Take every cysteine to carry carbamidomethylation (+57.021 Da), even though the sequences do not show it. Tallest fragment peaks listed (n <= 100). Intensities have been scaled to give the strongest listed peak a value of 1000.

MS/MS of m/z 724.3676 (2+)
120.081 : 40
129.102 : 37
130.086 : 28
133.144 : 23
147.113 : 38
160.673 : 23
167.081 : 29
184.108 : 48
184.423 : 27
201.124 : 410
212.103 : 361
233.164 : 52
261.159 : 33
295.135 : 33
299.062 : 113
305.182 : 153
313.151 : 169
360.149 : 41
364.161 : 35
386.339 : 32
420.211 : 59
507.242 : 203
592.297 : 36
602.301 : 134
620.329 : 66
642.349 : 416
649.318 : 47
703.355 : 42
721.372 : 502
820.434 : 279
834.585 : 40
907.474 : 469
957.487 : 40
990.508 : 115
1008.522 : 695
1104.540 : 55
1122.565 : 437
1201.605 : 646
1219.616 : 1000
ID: DLPNTSVTLSDGTK
Confidence: very strong
Could also be: n/a
PTMs: none | Molecular formula: C60H102N16O25 | Calculated monoisotopic mass: 1446.7202 Da | Precursor mass error: +0.3 ppm | Explained intensity: 82% | Backbone bonds with an ion: 11 of 13 | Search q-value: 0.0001 | Precursor neutral mass: 1446.721 Da | Stretches of unproven order: D1-L2, G12-T13
Assigned peaks:
  147.113 y(1)
  305.182 y(3)
  420.211 y(4)
  507.242 y(5)
  620.329 y(6)
  721.372 y(7)
  820.434 y(8)
  907.474 y(9)
  1008.522 y(10)
  1122.565 y(11)
  1219.616 y(12)
  129.102 y(1)-H2O
  130.086 y(1)-NH3
  990.508 y(10)-H2O
  1201.605 y(12)-H2O
  201.124 a(2)
  184.108 PN-CO internal
  212.103 PN internal
  313.151 PNT internal

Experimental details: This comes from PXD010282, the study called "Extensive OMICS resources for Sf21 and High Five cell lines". The study's record names Spodoptera frugiperda and Trichoplusia ni. The proteins were cleaved with trypsin. Fragments with a clear isotope pattern were recalculated as singly charged ions.